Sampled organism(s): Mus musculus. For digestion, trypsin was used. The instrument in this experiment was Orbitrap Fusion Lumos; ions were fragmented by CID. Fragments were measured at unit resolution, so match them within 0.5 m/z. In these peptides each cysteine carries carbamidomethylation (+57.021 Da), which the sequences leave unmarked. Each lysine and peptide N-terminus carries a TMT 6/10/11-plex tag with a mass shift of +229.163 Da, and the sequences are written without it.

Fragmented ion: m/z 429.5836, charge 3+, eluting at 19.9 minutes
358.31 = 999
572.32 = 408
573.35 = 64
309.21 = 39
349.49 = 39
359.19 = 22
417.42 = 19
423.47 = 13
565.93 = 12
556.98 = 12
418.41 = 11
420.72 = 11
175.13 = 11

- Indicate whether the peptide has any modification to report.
  No reportable modification.

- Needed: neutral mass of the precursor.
  It comes to 1285.729 Da, via (m/z − 1.00728) × 3.

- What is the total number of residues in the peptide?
  9 residues long.

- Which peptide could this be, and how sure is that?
  QVDPSVTRR, 95%

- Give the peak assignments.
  {"349.49": "y6-H2O²⁺", "358.31": "b1 or y6²⁺", "572.32": "b3", "573.35": "b3 iso1"}

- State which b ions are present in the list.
  b3.

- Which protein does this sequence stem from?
  Protein MEMO1 (Memo1, Q91VH6), residues 65 to 73.